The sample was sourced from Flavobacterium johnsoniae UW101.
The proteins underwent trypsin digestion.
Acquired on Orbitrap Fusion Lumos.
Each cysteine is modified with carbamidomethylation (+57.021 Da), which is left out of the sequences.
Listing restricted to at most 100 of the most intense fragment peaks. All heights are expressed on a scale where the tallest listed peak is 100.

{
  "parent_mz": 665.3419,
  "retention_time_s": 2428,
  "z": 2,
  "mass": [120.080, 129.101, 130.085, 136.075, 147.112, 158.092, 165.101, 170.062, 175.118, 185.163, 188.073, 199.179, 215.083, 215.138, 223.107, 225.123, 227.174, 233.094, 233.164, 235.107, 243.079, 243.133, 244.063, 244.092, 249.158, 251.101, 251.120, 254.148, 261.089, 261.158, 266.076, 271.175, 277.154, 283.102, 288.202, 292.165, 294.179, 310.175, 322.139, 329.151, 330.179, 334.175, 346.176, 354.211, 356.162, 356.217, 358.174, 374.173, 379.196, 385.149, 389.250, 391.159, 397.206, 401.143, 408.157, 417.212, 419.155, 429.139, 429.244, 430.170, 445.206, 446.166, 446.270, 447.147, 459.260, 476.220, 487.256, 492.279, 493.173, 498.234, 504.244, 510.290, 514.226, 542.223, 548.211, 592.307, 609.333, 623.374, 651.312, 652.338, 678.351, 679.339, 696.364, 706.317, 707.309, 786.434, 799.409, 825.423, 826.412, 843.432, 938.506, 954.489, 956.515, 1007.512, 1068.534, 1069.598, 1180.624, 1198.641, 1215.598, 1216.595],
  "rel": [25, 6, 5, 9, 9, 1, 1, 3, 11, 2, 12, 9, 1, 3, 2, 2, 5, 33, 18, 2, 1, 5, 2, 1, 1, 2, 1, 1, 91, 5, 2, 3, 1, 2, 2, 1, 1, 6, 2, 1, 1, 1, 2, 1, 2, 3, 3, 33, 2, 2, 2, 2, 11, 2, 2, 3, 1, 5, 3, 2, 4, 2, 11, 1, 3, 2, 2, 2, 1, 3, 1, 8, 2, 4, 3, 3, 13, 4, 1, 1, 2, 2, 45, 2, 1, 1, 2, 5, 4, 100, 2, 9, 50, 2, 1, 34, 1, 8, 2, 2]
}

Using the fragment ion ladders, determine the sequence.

The precursor's neutral mass is 1328.669 Da, given m/z 665.3419 and charge 2+.

y ladder, read from the C-terminal end, beginning with water plus a proton (19.018):
y1 175.118: +156.100 = R
y2 288.202: +113.084 = L/I
y3 389.250: +101.048 = T
y4 446.270: +57.020 = G
y5 609.333: +163.063 = Y
y6 696.364: +87.031 = S
y7 843.432: +147.068 = F
y8 956.515: +113.083 = L/I
y9 1069.598: +113.083 = L/I
y10 1198.641: +129.043 = E
MH+ - last y ion: 131.04 = M

b series, N-terminal residue first, counted from a proton (1.007):
b2 261.089: +260.082 = possibly E + M (order not shown)
b3 374.173: +113.084 = L/I
b4 487.256: +113.083 = L/I

The matching sequence is MELLFSYGTLR, which has a calculated mass of 1328.680 Da. The ladders do not distinguish L from I.

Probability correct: 0.99
Fragment ions:
y1 +R: 175.118
y2 +L: 288.202
y3 +T: 389.250
y4 +G: 446.270
y5 +Y: 609.333
y6 +S: 696.364
y7 +F: 843.432
y8 +L: 956.515
y9 +L: 1069.598
y10 +E: 1198.641
b2 +ME: 261.089
b3 +L: 374.173
b4 +L: 487.256
y1-NH3: 158.092
y2-NH3: 271.175
y4-NH3: 429.244
y5-NH3: 592.307
y6-H2O: 678.351
y6-NH3: 679.339
y7-H2O: 825.423
y7-NH3: 826.412
y8-H2O: 938.506
y10-H2O: 1180.624
b2-H2O: 243.079
b3-H2O: 356.162
a2: 233.094
a3: 346.176
a4: 459.260
LL-CO internal: 199.179
TL internal: 215.138
SY-CO internal: 223.107
EL-H2O internal: 225.123
LL internal: 227.174
LF-CO internal: 233.164
FS internal: 235.107
EL internal: 243.133
SY internal: 251.101
LF internal: 261.158
YGT internal: 322.139
ELL internal: 356.217
Imm-F: 120.080
Imm-Y: 136.075